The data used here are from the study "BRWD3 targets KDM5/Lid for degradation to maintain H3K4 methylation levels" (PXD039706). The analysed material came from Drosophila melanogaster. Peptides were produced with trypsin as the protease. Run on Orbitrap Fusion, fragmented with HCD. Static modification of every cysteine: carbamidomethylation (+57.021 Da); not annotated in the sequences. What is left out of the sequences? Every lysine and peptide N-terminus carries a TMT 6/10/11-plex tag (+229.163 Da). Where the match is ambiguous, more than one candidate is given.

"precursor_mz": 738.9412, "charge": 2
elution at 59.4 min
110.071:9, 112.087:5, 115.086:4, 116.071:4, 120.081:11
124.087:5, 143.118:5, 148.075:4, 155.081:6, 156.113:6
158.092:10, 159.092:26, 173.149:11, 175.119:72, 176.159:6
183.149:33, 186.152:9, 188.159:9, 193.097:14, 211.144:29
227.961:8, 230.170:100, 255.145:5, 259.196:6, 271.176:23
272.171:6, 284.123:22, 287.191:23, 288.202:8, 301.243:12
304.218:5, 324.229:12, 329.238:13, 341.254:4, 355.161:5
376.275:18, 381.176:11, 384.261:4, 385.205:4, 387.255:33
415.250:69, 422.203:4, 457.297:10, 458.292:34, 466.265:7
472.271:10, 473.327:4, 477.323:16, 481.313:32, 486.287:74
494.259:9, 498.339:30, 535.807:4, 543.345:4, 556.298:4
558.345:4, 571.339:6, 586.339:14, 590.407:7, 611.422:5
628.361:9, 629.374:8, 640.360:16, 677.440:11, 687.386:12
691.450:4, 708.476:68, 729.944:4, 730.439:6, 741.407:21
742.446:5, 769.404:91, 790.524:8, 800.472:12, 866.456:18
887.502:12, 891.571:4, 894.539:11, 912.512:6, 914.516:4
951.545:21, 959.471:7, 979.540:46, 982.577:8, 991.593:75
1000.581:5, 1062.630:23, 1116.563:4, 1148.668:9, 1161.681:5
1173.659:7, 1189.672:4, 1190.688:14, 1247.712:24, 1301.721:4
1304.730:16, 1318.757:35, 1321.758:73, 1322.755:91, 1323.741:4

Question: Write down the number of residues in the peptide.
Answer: Residue count: 12.

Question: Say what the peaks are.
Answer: imm R-NH3 at 112.09, int PG at 155.08, y1-NH3+ at 158.09, y1+ at 175.12, int PI-CO at 183.15, int PI at 211.14, intact tag at 230.17, a1+ at 259.20, y2-NH3+ at 271.18, int PGE at 284.12, b1+ at 287.19, y2+ at 288.20, int IPI at 324.23, int APGE at 355.16, int PGEP at 381.18, y3-NH3+ at 384.26, a2+ at 387.26, b2+ at 415.25, a3+ at 458.29, y4-NH3+ at 481.31, b3+ at 486.29, int PGEPI at 494.26, y4+ at 498.34, y5+ at 611.42, b5+ at 640.36, y6-NH3+ at 691.45, y6+ at 708.48, a6+ at 741.41, b6+ at 769.40, b7+ at 866.46, y8+ at 894.54, a8+ at 951.55, b8+ at 979.54, y9+ at 991.59, y10+ at 1062.63, a10+ at 1161.68, y11-NH3+ at 1173.66, b10+ at 1189.67, y11+ at 1190.69

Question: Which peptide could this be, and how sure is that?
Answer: GQAPGEPIPIIR
Reliability: high

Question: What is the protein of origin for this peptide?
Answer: Cuticular protein 49Aa (Cpr49Aa, A8DRW0), residues 24 to 35.

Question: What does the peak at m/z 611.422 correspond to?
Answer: The annotation at m/z 611.422 is y5+, which stands for the last 5 residues (IPIIR), charge 1+.

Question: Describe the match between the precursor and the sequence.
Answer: m/z calculated: 738.9404. Resulting error: +1.0 ppm.

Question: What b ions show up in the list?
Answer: b1, b2, b3, b5, b6, b7, b8 and b10.